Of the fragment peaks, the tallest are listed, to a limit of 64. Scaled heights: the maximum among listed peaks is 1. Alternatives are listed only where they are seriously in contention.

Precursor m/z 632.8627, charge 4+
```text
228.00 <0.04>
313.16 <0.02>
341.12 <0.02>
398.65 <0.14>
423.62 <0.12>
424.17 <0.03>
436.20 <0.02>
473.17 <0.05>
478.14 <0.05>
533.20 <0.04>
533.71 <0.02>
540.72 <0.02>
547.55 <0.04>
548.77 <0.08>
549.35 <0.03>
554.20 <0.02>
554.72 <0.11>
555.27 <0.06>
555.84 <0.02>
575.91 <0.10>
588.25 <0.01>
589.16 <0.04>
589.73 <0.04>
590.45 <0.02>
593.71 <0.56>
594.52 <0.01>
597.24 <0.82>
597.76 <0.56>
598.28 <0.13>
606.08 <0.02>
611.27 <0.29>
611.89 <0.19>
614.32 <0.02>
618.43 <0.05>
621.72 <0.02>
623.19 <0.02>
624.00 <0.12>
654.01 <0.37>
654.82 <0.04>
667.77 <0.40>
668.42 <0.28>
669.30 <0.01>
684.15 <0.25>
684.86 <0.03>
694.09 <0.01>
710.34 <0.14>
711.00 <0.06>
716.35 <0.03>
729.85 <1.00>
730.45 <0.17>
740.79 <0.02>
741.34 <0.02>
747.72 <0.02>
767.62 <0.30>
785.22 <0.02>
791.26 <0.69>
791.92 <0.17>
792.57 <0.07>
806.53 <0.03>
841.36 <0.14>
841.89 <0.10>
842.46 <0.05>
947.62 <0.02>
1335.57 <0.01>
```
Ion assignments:
ion	m/z
y15²⁺	767.62
y12²⁺	611.27
y6-NH3	668.42
b14-H2O²⁺	730.45
y14²⁺	710.34
y11²⁺	554.72
y6-NH3 13C	669.30
Rank 1: LQKTPILNSNPTIGGLPVSHSKAR - 0.90
Mods: none
Formula: C111H190N34O33
Explained intensity: 15%
Backbone bonds with an ion: 4 of 23
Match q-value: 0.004
Protein match: Casein kinase II subunit alpha'-interacting protein (CSNK2A2IP, A0A1B0GTH6)
Position in protein: 278-301
Neutral mass: 2527.422 Da
Stretches of unproven order: L1-S9, P11-T12, G14-R24

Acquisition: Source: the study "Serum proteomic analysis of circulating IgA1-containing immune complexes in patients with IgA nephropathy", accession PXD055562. Source species: Homo sapiens. Proteins were proteolysed with trypsin. MS used: LTQ Orbitrap Velos. Fragment tolerance: 0.5 m/z.